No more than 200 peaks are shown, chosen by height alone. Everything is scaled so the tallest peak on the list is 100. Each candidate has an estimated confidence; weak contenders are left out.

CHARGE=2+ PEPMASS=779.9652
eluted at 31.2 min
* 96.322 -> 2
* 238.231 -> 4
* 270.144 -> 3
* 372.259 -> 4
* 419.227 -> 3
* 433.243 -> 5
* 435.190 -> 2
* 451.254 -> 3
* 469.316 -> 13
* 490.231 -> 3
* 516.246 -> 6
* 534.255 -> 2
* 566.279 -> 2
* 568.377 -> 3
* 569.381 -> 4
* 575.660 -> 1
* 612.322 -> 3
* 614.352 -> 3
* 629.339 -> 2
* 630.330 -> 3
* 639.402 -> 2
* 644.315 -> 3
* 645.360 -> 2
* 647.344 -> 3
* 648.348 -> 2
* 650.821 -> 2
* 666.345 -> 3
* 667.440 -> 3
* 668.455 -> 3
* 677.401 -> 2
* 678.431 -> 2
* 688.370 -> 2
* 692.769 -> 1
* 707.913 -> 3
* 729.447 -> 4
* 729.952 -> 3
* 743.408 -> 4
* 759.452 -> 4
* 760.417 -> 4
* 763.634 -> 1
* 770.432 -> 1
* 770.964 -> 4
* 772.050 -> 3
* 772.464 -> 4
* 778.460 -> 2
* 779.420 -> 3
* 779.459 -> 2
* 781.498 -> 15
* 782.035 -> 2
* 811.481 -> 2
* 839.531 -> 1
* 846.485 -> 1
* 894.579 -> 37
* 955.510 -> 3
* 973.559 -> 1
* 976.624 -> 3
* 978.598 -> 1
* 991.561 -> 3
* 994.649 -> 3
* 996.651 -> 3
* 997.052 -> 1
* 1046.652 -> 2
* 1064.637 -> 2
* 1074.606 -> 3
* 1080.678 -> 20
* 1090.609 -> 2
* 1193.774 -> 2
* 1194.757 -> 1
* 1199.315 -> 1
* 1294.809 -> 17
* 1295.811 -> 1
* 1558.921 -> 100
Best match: TYTLSVINVVPKPK
P(correct): 99%
Modifications: none
Monoisotopic mass: 1557.9130 Da
Explained intensity: 62%
Observed mass: 1557.916 Da
Ions assigned:
y(3): 372.259
y(4): 469.316
b(5): 566.279
y(5): 568.377
y(12)-NH3++: 639.402
b(6)-H2O: 647.344
b(6)-H2O M+1: 648.348
y(6): 667.440
y(13)++: 729.447
y(13)++ M+1: 729.952
b(7)-H2O: 760.417
prec-H2O++: 770.964
y(8): 894.579
y(9)-NH3: 976.624
b(9): 991.561
y(10): 1080.678
b(10): 1090.609
y(11): 1193.774
y(12): 1294.809
y(12) M+1: 1295.811
prec: 1558.921

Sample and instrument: The digest was prepared with trypsin. Mass spectrometer: timsTOF Pro.